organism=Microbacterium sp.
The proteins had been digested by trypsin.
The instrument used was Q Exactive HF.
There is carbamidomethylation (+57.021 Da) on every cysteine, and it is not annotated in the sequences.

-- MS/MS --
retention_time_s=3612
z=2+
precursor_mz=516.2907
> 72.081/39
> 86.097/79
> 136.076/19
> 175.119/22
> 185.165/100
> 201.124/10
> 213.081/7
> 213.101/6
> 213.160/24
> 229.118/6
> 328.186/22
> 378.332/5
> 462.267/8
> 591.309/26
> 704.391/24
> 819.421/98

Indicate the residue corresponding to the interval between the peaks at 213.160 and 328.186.
Measured gap 115.026 versus residue mass 115.027: a match to aspartate (D).

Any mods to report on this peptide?
Negative.

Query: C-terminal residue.
Arginine, symbol R.

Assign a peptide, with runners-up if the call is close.
VIDIESVTR
Confidence: almost certain
Competing matches: none

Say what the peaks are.
185.165 → a2
819.421 → y7
86.097 → L/I immonium
72.081 → V immonium
591.309 → y5
213.160 → b2
704.391 → y6
175.119 → y1
328.186 → b3
201.124 → int. VT
462.267 → y4
229.118 → int. ID

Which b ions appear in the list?
b2 and b3.

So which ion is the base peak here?
The ion observed at m/z 185.165 is a2. It represents the first 2 residues (VI), charge 1+, minus CO.